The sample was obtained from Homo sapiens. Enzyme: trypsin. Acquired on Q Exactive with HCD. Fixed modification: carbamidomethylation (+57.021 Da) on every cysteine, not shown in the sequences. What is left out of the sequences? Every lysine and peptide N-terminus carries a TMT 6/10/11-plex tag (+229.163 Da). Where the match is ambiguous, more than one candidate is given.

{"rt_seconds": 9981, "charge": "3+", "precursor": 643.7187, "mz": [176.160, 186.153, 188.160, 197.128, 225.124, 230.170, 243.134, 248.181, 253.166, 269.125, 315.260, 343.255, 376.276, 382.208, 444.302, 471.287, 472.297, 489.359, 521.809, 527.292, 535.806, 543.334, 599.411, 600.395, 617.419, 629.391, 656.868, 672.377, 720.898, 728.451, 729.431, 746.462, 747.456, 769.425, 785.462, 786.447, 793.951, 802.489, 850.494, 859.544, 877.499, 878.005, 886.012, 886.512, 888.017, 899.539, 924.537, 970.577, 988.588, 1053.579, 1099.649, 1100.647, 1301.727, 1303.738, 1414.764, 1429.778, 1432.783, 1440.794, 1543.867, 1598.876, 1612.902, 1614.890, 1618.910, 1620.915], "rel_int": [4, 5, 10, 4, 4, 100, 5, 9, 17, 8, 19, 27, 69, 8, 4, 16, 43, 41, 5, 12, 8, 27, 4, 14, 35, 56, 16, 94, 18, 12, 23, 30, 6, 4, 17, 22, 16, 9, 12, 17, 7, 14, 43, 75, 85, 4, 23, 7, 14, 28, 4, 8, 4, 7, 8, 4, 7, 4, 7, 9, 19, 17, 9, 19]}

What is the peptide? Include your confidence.
LEAELRELEQLK (prob. 99%)

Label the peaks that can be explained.
internal EL-H2O: 225.124
whole tag: 230.170
internal EL: 243.134
a1: 315.260
b1: 343.255
y1: 376.276
a2: 444.302
b6²⁺: 471.287
b2: 472.297
y2: 489.359
b7-NH3²⁺: 527.292
b7²⁺: 535.806
b3: 543.334
y3-H2O: 599.411
y3-NH3: 600.395
y3: 617.419
y8²⁺: 629.391
b9²⁺: 656.868
b4: 672.377
b10²⁺: 720.898
y4-H2O: 728.451
y10²⁺: 729.431
y4: 746.462
b5: 785.462
y11²⁺: 793.951
y5: 859.544
b6-NH3: 924.537
y6-H2O: 970.577
y6: 988.588
b7-NH3: 1053.579
b10: 1440.794

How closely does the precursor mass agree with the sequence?
m/z (calc) = 643.7189; error = -0.3 ppm.

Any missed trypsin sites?
Total missed: 1 (after R6).

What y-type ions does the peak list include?
y1, y2, y3, y4, y5, y6, y8, y10 and y11.